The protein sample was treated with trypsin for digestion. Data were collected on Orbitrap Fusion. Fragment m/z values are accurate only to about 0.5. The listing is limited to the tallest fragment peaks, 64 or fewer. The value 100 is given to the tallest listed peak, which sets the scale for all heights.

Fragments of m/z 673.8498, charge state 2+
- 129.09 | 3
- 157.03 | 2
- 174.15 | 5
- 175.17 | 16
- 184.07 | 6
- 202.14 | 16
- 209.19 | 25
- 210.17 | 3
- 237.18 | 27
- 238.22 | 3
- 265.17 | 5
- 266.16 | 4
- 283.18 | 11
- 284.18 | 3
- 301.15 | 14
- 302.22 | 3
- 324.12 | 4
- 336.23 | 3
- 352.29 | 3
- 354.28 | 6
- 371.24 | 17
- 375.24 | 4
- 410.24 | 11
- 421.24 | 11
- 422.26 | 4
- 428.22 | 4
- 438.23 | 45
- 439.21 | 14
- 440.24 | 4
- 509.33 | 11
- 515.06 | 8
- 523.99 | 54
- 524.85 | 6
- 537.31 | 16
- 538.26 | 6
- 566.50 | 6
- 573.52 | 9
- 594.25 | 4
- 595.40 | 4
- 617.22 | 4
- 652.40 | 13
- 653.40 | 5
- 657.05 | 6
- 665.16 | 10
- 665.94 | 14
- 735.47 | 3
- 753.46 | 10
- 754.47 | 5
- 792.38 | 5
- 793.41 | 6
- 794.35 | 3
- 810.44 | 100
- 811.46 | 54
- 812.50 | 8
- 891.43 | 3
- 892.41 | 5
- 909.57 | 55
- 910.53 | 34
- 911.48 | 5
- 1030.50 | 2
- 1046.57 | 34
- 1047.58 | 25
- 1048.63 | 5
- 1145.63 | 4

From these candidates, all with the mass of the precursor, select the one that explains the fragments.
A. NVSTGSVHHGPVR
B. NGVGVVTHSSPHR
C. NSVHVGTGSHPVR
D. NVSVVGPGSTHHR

Answer: C, NSVHVGTGSHPVR.

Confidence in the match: 99%
Matched peaks:
ion	m/z
a2	174.15
y1	175.17
b2-18	184.07
b2	202.14
b3-18	283.18
b3	301.15
y3-17	354.28
y3	371.24
a4	410.24
b4-17	421.24
b4-17 isotope	422.26
b4	438.23
b4 isotope	439.21
a5	509.33
y10^2+	523.99
b5	537.31
b5 isotope	538.26
y11^2+	573.52
b6	594.25
y5	595.40
y6	652.40
y6 isotope	653.40
precursor-18^2+	665.16
y7	753.46
y7 isotope	754.47
y8-18	792.38
y8-17	793.41
y8-17 isotope	794.35
y8	810.44
y8 isotope	811.46
y9-18	891.43
y9-17	892.41
y9	909.57
y9 isotope	910.53
y10	1046.57
y10 isotope	1047.58
y11	1145.63